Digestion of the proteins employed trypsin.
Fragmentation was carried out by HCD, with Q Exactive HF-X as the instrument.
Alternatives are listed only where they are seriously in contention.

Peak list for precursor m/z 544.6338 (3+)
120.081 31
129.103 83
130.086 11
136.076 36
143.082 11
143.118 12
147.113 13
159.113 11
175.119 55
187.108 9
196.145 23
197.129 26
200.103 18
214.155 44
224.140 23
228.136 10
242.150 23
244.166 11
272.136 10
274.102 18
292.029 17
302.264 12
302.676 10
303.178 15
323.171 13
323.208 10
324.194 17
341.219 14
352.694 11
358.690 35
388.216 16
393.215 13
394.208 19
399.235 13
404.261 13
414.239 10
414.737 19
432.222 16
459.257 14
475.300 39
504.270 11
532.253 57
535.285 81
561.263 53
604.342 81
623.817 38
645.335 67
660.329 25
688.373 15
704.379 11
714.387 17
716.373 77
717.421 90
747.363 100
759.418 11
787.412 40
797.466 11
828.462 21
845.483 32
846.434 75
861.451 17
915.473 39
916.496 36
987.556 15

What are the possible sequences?
RDPYLAAQLEATKR
How sure: secure

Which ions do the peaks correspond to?
717.42,y6
604.34,y5
716.37,b6
645.34,b5
532.25,b4
175.12,y1
214.16,QL-CO internal
787.41,b7
475.30,y4
915.47,b8
136.08,Y immonium
358.69,b6²⁺
845.48,y7
242.15,QL internal
828.46,y7-NH3
414.74,y7-NH3²⁺
394.21,b7²⁺
200.10,AQ internal
987.56,y9
688.37,a6
404.26,y3
323.17,b5²⁺
143.08,AA internal
759.42,a7
272.14,b2
414.24,y7-H2O²⁺
302.68,y5²⁺

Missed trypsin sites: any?
Number missed: 2, directly after R1 and K13.

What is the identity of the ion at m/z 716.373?
The peak at m/z 716.373 is b6: the first 6 residues (RDPYLA), charge 1+.

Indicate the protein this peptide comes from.
Uncharacterized protein (Esi_0777_0001, D7G6N2), residues 59 to 72.

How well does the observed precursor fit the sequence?
Theoretical m/z 544.6336; mass error +0.3 ppm.